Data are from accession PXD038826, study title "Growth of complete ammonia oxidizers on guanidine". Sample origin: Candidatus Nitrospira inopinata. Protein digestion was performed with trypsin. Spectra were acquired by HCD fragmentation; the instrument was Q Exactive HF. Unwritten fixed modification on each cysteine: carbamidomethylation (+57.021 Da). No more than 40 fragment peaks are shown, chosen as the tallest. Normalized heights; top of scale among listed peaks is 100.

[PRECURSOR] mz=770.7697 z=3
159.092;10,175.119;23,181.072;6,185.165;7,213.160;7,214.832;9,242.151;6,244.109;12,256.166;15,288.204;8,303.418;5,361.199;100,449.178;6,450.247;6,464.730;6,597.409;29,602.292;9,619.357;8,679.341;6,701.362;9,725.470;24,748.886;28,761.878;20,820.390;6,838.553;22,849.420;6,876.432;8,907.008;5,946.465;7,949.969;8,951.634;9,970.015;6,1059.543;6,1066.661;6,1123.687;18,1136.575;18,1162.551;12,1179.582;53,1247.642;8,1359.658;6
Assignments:
| m/z | ion |
|---|---|
| 597.409 | y5 |
| 725.470 | y6 |
| 175.119 | y1 |
| 838.553 | y7 |
| 1123.687 | y10 |
| 602.292 | b7 |
| 951.634 | y8 |
| 701.362 | b8 |
| 288.204 | y2 |
| 946.465 | b11 |
| 1066.661 | y9 |
| 1359.658 | b15 |
| 1059.543 | b12 |
Assignment: PTFAGGAVSTGLQGDLIQPLVIR (confidence 99%)
PTMs: none
Mass error: +5.6 ppm
Share of listed intensity explained: 31%
Protein match: Plastocyanin-like domain-containing protein (NITINOP_0723, A0A0S4KVS0)
Protein's organism: Candidatus Nitrospira
Observed mass: 2309.287 Da
Specificity: one end was not made by the enzyme
Residues whose order the peaks leave open: P1-A7, S9-G11, P19-V21